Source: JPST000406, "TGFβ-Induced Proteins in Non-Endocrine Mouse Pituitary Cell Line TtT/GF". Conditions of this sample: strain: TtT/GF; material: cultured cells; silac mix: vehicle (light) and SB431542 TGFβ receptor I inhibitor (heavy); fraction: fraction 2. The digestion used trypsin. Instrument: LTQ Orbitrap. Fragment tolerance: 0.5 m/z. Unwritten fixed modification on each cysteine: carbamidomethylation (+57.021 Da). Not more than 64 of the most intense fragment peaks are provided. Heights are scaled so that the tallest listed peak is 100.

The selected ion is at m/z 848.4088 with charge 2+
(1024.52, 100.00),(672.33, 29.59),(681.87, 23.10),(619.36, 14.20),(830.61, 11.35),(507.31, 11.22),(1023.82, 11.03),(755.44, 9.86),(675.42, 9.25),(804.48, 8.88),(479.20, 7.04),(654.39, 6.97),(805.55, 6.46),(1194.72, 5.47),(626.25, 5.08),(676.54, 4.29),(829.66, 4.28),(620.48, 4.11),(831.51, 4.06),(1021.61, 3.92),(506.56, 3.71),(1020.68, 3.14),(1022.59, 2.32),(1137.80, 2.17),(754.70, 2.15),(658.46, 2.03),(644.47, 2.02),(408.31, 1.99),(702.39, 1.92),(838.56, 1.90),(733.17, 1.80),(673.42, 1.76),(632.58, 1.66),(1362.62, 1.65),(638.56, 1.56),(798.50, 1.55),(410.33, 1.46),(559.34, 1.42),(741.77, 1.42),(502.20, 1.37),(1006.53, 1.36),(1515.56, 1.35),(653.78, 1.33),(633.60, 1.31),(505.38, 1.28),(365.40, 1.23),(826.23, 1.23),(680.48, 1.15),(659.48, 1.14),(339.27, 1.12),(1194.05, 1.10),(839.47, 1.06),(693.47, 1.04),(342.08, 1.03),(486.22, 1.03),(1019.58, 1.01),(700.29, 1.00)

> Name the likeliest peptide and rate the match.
{"ADFPAGIPECGTDALR[+6.0201]": "very high"}

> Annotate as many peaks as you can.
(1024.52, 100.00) [y9],(672.33, 29.59) [b7],(681.87, 23.10) [y13++],(619.36, 14.20) [?],(830.61, 11.35) [?],(507.31, 11.22) [?],(1023.82, 11.03) [?],(755.44, 9.86) [y14++],(675.42, 9.25) [?],(804.48, 8.88) [?],(479.20, 7.04) [?],(654.39, 6.97) [b7-H2O],(805.55, 6.46) [?],(1194.72, 5.47) [y11],(626.25, 5.08) [?],(676.54, 4.29) [?],(829.66, 4.28) [?],(620.48, 4.11) [?],(831.51, 4.06) [?],(1021.61, 3.92) [?],(506.56, 3.71) [?],(1020.68, 3.14) [?],(1022.59, 2.32) [?],(1137.80, 2.17) [y10],(754.70, 2.15) [?],(658.46, 2.03) [?],(644.47, 2.02) [a7],(408.31, 1.99) [?],(702.39, 1.92) [?],(838.56, 1.90) [?],(733.17, 1.80) [?],(673.42, 1.76) [b7 isotope],(632.58, 1.66) [?],(1362.62, 1.65) [?],(638.56, 1.56) [?],(798.50, 1.55) [?],(410.33, 1.46) [?],(559.34, 1.42) [?],(741.77, 1.42) [?],(502.20, 1.37) [?],(1006.53, 1.36) [?],(1515.56, 1.35) [?],(653.78, 1.33) [?],(633.60, 1.31) [?],(505.38, 1.28) [?],(365.40, 1.23) [?],(826.23, 1.23) [?],(680.48, 1.15) [?],(659.48, 1.14) [?],(339.27, 1.12) [?],(1194.05, 1.10) [?],(839.47, 1.06) [?],(693.47, 1.04) [?],(342.08, 1.03) [?],(486.22, 1.03) [?],(1019.58, 1.01) [?],(700.29, 1.00) [?]

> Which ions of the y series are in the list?
y9, y10, y11, y13 and y14.

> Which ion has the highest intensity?
The signal at m/z 1024.52 is annotated y9: the last 9 residues (PECGTDALR), charge 1+.

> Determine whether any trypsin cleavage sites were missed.
None present.